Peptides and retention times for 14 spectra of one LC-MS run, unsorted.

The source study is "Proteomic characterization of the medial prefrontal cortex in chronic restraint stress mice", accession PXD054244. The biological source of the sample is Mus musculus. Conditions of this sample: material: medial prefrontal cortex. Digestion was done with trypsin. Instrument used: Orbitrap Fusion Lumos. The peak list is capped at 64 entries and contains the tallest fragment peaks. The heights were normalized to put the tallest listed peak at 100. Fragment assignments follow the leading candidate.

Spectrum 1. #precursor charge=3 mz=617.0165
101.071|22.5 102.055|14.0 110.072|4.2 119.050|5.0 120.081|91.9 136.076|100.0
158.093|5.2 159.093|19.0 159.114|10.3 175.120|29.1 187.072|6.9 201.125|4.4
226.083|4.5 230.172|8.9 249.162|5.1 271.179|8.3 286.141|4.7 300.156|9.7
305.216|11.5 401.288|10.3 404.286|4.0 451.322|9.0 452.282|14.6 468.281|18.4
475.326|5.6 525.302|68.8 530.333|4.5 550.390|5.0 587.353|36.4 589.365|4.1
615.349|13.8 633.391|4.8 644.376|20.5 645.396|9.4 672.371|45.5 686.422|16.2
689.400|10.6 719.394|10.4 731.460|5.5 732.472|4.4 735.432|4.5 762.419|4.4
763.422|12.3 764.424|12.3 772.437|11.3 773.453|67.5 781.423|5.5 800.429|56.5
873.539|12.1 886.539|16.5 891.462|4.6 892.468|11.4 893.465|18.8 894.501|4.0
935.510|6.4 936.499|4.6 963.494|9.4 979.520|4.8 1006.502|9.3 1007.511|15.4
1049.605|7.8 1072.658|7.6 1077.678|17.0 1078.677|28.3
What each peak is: y1+ (175.12), y3+ (401.29), y4+ (530.33), y5+ (587.35), y6+ (686.42), y7+ (773.45), y8+ (886.54), y9+ (1049.61), b1+ (468.28), b2+ (525.30), b3+ (672.37), b4+ (800.43), b5+ (963.49), y1-NH3+ (158.09), y2-NH3+ (271.18), a3+ (644.38), a4+ (772.44), int GE (187.07), int IS (201.13), int VGE (286.14), int GEL (300.16), imm. Q (101.07), imm. E (102.06), imm. F (120.08), imm. Y (136.08), intact tag (305.22)
Leading candidate: [TMTpro]-YGFQYISVGELLR - confident
Retention time: 57.4 min

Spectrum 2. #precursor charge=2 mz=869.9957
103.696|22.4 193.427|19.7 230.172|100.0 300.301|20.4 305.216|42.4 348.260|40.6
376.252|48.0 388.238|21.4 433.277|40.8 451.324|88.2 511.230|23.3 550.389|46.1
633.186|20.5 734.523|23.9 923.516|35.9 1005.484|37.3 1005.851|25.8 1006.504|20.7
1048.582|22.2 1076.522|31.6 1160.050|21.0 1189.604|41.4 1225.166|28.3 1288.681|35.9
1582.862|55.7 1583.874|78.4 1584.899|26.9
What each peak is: y1+ (451.32), y2+ (550.39), y4+ (734.52), b1+ (376.25), b2+ (433.28), b9+ (1005.48), b10+ (1076.52), b11+ (1189.60), b12+ (1288.68), a1+ (348.26), intact tag (305.22)
Leading candidate: [TMTpro]-AGPC[Carbamidomethyl]GGGGSALVK[TMTpro] - confident
Retention time: 28.7 min

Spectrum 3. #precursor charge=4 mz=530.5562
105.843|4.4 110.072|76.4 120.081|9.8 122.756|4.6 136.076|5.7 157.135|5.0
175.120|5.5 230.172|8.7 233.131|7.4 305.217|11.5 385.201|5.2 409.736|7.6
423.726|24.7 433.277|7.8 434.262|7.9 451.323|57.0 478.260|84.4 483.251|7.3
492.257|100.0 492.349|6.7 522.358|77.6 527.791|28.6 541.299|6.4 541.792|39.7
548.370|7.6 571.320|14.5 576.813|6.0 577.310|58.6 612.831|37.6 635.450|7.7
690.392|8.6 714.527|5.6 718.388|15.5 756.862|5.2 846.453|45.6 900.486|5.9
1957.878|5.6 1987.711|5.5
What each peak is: y1+ (451.32), y2+ (522.36), y3+ (635.45), b1+ (434.26), b2+ (571.32), b3+ (718.39), b4+ (846.45), b4++ (423.73), b5++ (492.26), b6++ (541.79), b7++ (577.31), b8++ (612.83), b5-H2O++ (483.25), a3+ (690.39), imm. H (110.07), imm. F (120.08), imm. Y (136.08), intact tag (305.22)
Leading candidate: [TMTpro]-EHFQHVAAPYIAK[TMTpro] - confident
Retention time: 29.8 min

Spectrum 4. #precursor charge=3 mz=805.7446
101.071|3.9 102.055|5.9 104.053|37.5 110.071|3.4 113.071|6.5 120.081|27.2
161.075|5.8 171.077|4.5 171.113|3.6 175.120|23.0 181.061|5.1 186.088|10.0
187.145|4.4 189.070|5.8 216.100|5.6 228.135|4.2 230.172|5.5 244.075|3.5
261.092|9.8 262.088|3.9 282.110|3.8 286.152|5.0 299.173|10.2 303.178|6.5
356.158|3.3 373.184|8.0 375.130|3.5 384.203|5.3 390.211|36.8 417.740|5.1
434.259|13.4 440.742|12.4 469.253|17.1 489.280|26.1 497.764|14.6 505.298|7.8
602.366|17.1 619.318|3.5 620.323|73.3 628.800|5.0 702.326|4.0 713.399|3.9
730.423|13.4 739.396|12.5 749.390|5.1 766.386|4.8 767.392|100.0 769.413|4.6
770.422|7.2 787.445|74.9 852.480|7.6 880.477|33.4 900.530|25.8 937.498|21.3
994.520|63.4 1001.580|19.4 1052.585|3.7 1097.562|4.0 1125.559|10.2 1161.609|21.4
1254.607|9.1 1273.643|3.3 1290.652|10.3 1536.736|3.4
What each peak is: y1+ (175.12), y2+ (303.18), y3+ (390.21), y4+ (489.28), y5+ (602.37), y6+ (730.42), y7+ (787.45), y8+ (900.53), y9+ (1001.58), y10+ (1161.61), y11+ (1290.65), b1+ (434.26), b2+ (505.30), b3+ (620.32), b4+ (767.39), b5+ (880.48), b6+ (937.50), b7+ (994.52), b8+ (1125.56), b9+ (1254.61), y2-NH3+ (286.15), y3-NH3+ (373.18), y6-NH3+ (713.40), y7-NH3+ (770.42), a4+ (739.40), a5+ (852.48), a8+ (1097.56), int GM-CO (161.08), int LG (171.11), int GQ (186.09), int GM (189.07), int SQ (216.10), int LGG (228.14), int C[Carbamidomethyl]T-H2O (244.08), int ME (261.09), int C[Carbamidomethyl]T (262.09), int LGQ (299.17), imm. Q (101.07), imm. E (102.06), imm. M (104.05), imm. F (120.08)
Leading candidate: [TMTpro]-EADFLGGMEC[Carbamidomethyl]TLGQIVSQR - confident
Retention time: 59.1 min

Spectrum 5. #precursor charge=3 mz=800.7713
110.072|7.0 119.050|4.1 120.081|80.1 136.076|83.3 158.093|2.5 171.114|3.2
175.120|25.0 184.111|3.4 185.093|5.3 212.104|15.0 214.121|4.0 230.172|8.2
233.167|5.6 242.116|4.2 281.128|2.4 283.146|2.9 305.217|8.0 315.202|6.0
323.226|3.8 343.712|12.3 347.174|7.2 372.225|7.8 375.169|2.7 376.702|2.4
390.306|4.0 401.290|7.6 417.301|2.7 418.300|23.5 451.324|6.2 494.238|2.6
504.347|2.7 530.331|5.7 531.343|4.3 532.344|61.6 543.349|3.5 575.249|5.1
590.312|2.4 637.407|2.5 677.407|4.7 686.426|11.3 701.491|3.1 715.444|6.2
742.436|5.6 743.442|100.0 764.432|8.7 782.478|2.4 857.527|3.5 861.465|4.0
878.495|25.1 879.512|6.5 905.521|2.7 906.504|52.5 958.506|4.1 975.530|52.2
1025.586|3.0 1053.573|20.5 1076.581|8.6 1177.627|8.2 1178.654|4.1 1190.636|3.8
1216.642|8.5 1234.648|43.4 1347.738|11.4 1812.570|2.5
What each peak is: y1+ (175.12), y3+ (401.29), y4+ (530.33), y5+ (677.41), y6+ (764.43), y8+ (975.53), y9+ (1076.58), y10+ (1177.63), y11+ (1234.65), y12+ (1347.74), b1+ (418.30), b2+ (532.34), b4+ (686.43), b5+ (743.44), b6+ (906.50), b7+ (1053.57), y1-NH3+ (158.09), y8-NH3+ (958.51), y11-H2O+ (1216.64), a1+ (390.31), a2+ (504.35), a5+ (715.44), int IG (171.11), int NP-CO (184.11), int NP (212.10), int PGGY (375.17), int PNSFE (575.25), imm. F (120.08), imm. Y (136.08), intact tag (305.22)
Leading candidate: [TMTpro]-LNPGGYFIGTTPNSFELIR - confident
Retention time: 55.3 min

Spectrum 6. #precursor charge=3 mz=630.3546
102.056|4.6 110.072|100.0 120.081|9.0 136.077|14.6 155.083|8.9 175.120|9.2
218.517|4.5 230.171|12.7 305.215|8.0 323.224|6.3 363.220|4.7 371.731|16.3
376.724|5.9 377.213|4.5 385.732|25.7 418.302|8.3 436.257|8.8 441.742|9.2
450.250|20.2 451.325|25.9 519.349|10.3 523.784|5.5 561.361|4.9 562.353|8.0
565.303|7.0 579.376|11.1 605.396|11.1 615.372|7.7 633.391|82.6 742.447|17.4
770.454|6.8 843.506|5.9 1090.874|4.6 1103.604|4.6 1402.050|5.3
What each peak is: y1+ (451.33), y2+ (579.38), y3+ (742.45), y3++ (371.73), y4+ (843.51), b1+ (418.30), b2+ (519.35), b3+ (633.39), b4+ (770.45), b4++ (385.73), b5++ (450.25), b6++ (523.78), y2-NH3+ (562.35), y3-NH3++ (363.22), b3-H2O+ (615.37), b4-H2O++ (376.72), b4-NH3++ (377.21), b5-NH3++ (441.74), b7-H2O++ (565.30), a3+ (605.40), imm. E (102.06), imm. H (110.07), imm. F (120.08), imm. Y (136.08), intact tag (305.22)
Leading candidate: [TMTpro]-LTNHEFTYQK[TMTpro] - confident
Retention time: 31.1 min

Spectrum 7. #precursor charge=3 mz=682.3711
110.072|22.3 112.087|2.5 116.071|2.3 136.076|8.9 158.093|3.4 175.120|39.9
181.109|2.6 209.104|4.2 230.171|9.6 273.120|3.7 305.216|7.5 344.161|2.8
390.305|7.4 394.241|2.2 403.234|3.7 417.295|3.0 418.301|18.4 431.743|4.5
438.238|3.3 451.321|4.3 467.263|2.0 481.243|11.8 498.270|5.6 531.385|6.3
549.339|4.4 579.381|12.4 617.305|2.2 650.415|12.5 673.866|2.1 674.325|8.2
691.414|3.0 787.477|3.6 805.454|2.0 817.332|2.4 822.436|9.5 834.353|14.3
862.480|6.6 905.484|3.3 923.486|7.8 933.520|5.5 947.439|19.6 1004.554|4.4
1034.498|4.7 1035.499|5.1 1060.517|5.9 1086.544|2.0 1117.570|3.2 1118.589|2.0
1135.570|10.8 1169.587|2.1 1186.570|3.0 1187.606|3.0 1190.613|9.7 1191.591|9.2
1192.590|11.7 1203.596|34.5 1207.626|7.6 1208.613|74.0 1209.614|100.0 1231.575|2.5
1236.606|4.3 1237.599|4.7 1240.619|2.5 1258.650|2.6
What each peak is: y1+ (451.32), y3+ (579.38), y4+ (650.42), y5+ (787.48), y5++ (394.24), b1+ (418.30), b2+ (549.34), b5+ (822.44), b6+ (923.49), b7+ (1086.54), b8+ (1187.61), b9+ (1258.65), b6-H2O+ (905.48), b8-H2O+ (1169.59), b9-H2O+ (1240.62), a1+ (390.31), imm. H (110.07), imm. Y (136.08), intact tag (305.22)
Leading candidate: [TMTpro]-LMTGDTYTAHAGAK[TMTpro] - confident
Probable second peptide in the scan: [TMTpro]-LLC[Carbamidomethyl]GGGAAADR (2+, m/z 682.87): y1+ (175.12), b2+ (531.39), y7+ (617.31), y8+ (674.33), b3+ (691.41), b5+ (805.45), y9+ (834.35), b6+ (862.48), b7+ (933.52), y10+ (947.44), b8+ (1004.55), b10+ (1190.61)
Retention time: 29.9 min

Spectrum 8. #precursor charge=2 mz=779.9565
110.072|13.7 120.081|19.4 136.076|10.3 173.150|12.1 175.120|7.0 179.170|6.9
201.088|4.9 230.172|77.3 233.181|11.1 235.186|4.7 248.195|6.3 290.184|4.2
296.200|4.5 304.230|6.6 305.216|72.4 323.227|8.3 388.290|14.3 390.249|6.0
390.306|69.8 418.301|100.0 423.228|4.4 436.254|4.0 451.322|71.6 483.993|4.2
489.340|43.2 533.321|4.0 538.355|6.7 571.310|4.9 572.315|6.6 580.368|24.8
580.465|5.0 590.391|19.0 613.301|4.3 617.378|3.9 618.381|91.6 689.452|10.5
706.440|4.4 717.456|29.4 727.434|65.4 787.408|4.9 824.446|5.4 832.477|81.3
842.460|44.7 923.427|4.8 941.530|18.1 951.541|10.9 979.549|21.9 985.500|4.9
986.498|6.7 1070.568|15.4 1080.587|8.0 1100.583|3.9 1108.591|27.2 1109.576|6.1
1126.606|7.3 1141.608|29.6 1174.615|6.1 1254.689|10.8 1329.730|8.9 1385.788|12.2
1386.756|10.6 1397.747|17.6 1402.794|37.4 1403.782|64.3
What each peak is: y1+ (451.32), y2+ (580.37), y3+ (727.43), y4+ (842.46), y5+ (941.53), y6+ (1070.57), y7+ (1141.61), y7++ (571.31), b1+ (418.30), b2+ (489.34), b3+ (618.38), b4+ (717.46), b5+ (832.48), b6+ (979.55), b7+ (1108.59), y4-H2O+ (824.45), a1+ (390.31), a3+ (590.39), a4+ (689.45), int AE (201.09), imm. F (120.08), intact tag (305.22)
Leading candidate: [TMTpro]-IAEVDFEK[TMTpro] - confident
Retention time: 41.4 min

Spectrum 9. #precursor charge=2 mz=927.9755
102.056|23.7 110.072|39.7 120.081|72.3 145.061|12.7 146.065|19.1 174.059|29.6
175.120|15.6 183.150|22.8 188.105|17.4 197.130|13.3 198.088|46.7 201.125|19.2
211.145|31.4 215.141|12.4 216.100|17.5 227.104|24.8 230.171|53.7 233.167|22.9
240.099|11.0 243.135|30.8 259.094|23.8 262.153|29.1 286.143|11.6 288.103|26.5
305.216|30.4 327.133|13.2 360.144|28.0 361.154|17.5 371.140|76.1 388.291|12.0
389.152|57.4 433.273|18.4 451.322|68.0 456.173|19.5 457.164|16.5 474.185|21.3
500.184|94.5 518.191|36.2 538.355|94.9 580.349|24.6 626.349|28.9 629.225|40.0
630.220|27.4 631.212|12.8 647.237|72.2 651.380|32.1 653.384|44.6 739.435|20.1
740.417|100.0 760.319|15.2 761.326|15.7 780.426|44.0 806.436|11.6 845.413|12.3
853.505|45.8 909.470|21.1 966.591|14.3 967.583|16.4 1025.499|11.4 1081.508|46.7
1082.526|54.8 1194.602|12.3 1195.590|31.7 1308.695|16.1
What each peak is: y1+ (451.32), y2+ (538.36), y3+ (653.38), y4+ (740.42), y5+ (853.51), y6+ (966.59), b1+ (174.06), b2+ (288.10), b3+ (389.15), b4+ (518.19), b5+ (647.24), b6+ (760.32), b3-H2O+ (371.14), b4-H2O+ (500.18), b5-H2O+ (629.23), a1+ (146.07), a3+ (361.15), int NT-CO (188.11), int NT-H2O (198.09), int LS (201.13), int EL-CO (215.14), int NT (216.10), int EL (243.14), int EE (259.09), int TEE (360.14), int NTEE (474.19), imm. E (102.06), intact tag (305.22)
Leading candidate: [Acetyl]-MNTEELELLSDSK[TMTpro] - confident
Retention time: 55.5 min

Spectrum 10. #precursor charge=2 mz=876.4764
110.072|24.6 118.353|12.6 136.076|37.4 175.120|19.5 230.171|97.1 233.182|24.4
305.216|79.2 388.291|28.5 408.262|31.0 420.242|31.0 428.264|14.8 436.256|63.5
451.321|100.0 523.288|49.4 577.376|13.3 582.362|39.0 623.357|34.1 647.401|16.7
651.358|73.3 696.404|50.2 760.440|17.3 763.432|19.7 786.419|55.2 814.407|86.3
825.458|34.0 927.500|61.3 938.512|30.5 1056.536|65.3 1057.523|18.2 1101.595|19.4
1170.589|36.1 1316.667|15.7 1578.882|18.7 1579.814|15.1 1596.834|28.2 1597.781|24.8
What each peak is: y1+ (451.32), y2+ (582.36), y3+ (696.40), y4+ (825.46), y6+ (1101.60), y8+ (1316.67), b1+ (436.26), b2+ (523.29), b3+ (651.36), b4+ (814.41), b5+ (927.50), b6+ (1056.54), b7+ (1170.59), a1+ (408.26), a3+ (623.36), a4+ (786.42), imm. Y (136.08), intact tag (305.22)
Leading candidate: [TMTpro]-MSQYLENMK[TMTpro] - confident
Retention time: 43.4 min

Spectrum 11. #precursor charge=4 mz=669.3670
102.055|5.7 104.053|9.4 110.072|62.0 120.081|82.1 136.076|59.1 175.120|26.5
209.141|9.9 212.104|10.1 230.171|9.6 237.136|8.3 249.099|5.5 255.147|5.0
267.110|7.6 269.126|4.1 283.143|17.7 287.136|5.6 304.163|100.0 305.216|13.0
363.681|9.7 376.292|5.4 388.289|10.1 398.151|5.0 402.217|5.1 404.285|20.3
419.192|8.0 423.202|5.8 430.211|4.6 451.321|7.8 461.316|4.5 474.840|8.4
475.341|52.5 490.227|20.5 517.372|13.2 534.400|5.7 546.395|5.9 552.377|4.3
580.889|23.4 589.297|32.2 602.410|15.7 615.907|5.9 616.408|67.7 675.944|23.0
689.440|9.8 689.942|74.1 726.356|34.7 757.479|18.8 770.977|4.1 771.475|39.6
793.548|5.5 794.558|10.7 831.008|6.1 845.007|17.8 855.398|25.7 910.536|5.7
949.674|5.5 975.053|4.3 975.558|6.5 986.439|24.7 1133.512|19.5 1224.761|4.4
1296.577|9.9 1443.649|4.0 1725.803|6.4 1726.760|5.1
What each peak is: y1+ (175.12), y2+ (304.16), y3+ (419.19), y4+ (490.23), y5+ (589.30), y6+ (726.36), y6++ (363.68), y7+ (855.40), y8+ (986.44), y9+ (1133.51), y10+ (1296.58), y11+ (1443.65), b1+ (404.29), b2+ (517.37), b3+ (949.67), b3++ (475.34), b5++ (552.38), b6++ (580.89), b7++ (616.41), b8++ (689.94), b9++ (771.48), b10++ (845.01), b11++ (910.54), b12++ (975.05), y2-NH3+ (287.14), a1+ (376.29), int HV-CO (209.14), int PGG (212.10), int HV (237.14), int EH-H2O (249.10), int EH (267.11), int PGGA (283.14), int MEH (398.15), int HVAD (423.20), int PGGAF (430.21), int LK[TMTpro] (546.40), imm. E (102.06), imm. M (104.05), imm. H (110.07), imm. F (120.08), imm. Y (136.08), intact tag (305.22), b12++ isotope (975.56)
Leading candidate: [TMTpro]-VLK[TMTpro]PGGAFYFMEHVADER - confident
Retention time: 49.6 min

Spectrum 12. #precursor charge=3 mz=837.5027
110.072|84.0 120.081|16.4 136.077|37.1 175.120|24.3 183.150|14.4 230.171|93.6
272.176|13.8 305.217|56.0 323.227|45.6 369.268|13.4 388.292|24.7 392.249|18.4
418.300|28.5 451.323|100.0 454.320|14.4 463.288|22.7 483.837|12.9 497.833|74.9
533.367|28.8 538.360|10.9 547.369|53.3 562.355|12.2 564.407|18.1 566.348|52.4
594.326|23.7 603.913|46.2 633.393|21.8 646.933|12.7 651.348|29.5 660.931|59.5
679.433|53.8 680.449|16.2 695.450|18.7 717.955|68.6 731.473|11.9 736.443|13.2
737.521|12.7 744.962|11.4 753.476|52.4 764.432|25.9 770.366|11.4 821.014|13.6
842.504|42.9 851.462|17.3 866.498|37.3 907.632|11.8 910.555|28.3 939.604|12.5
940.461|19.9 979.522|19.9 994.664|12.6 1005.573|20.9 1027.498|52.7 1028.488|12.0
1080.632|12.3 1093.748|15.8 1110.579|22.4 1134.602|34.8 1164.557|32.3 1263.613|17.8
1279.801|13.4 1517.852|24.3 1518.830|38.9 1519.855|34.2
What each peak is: y1+ (451.32), y2+ (566.35), y3+ (679.43), y4+ (842.50), y5+ (1005.57), b1+ (737.52), b1++ (369.27), b3+ (907.63), b3++ (454.32), b4+ (994.66), b4++ (497.83), b5+ (1093.75), b5++ (547.37), b6++ (603.91), b7++ (660.93), b8++ (717.96), b9++ (753.48), b5-H2O++ (538.36), b9-NH3++ (744.96), imm. Y (136.08), intact tag (305.22)
Leading candidate: [TMTpro]-K[TMTpro]VASVLNNAYYLDK[TMTpro] - confident
Retention time: 43.8 min

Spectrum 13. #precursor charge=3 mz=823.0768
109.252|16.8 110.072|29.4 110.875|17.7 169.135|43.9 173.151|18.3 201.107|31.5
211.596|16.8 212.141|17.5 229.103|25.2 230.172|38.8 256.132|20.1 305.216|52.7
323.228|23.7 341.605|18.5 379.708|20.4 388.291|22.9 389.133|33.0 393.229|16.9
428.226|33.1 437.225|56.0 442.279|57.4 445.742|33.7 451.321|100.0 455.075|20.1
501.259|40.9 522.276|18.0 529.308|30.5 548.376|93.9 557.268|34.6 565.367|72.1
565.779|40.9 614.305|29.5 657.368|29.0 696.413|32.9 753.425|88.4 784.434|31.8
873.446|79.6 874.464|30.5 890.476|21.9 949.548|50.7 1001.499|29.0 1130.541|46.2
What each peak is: y1+ (451.32), y2+ (565.37), y3+ (696.41), y4+ (753.43), y6+ (949.55), b1+ (442.28), b2+ (529.31), b3+ (657.37), b4++ (379.71), b5+ (873.45), b5++ (437.23), b6+ (1001.50), b6++ (501.26), b7+ (1130.54), b7++ (565.78), b8++ (614.31), b5-H2O++ (428.23), b7-NH3++ (557.27), int PM-CO (201.11), int PM (229.10), int PMC[Carbamidomethyl] (389.13), imm. H (110.07), intact tag (305.22)
Leading candidate: [TMTpro]-HSQTDQEPMC[Carbamidomethyl]PVGMNK[TMTpro] - confident
Retention time: 27.1 min

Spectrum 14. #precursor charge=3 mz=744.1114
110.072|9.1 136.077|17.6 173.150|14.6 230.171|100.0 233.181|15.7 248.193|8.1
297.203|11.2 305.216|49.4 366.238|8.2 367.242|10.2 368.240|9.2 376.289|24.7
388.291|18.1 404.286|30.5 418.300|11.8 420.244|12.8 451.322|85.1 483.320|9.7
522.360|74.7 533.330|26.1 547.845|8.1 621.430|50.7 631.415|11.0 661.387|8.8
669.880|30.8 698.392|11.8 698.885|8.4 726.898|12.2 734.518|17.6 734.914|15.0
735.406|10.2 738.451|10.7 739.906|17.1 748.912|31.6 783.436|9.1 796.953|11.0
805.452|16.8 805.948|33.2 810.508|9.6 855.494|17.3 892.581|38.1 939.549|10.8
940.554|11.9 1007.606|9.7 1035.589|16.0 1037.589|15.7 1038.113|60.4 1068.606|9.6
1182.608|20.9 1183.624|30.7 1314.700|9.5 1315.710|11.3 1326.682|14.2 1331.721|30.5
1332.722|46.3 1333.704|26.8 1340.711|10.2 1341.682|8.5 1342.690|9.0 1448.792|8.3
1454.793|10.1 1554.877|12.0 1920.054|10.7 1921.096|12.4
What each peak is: y1+ (451.32), y2+ (522.36), y3+ (621.43), y4+ (734.52), y6+ (892.58), y7+ (1007.61), b1+ (404.29), b2+ (533.33), b3++ (483.32), b4++ (547.85), b6++ (669.88), b7++ (698.39), b8++ (748.91), b9++ (805.45), b8-H2O++ (739.91), b9-NH3++ (796.95), a1+ (376.29), p-NH3+++ (738.45), intact tag (305.22)
Leading candidate: [TMTpro]-VEK[TMTpro]EEDGTLVAK[TMTpro] - confident
Retention time: 30.4 min